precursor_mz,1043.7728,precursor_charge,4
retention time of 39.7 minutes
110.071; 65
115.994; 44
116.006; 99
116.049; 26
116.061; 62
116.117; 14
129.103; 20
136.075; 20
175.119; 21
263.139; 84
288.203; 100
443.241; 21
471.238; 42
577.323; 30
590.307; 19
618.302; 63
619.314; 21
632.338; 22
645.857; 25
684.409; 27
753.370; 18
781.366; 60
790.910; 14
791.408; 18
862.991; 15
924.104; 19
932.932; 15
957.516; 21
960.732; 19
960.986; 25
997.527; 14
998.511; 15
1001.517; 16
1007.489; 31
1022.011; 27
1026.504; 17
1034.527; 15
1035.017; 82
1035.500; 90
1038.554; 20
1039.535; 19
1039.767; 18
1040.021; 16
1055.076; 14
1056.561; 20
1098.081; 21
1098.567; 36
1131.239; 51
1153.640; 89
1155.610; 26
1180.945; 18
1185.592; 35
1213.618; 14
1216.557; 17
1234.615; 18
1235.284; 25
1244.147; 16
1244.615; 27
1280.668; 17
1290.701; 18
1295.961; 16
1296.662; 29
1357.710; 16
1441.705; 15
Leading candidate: GIYHFYPEGALNMSFHISNHDQPLIHPVC(pam)VPLADLR
Confidence in the match: 0.40
Runners-up: something unlisted (0.60)
Identified fragments: 175.119 y1+, 288.203 y2+, 684.409 y6+, 957.516 y8+, 1153.640 y10+, 577.323 y10++, 1290.701 y11+, 645.857 y11++, 997.527 y17++, 1098.081 y19++, 1296.662 y22++, 1131.239 y30+++, 1185.592 y31+++, 1234.615 y32+++, 471.238 b4+, 618.302 b5+, 781.366 b6+, 932.932 b16++, 1441.705 b25++, 862.991 y15-NH3++, 443.241 a4+, 590.307 a5+, 753.370 a6+, 110.071 H immonium, 136.075 Y immonium

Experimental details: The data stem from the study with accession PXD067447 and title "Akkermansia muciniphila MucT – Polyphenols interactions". Organism: Akkermansia muciniphila ATCC BAA-835. Sample conditions: strain: MucT (ATCC BAA-835); material: cells; medium: basal medium; treatment: vehicle control; time: 21 h. The enzyme used for digestion was trypsin. Instrument: Orbitrap Exploris 480; fragmentation: HCD.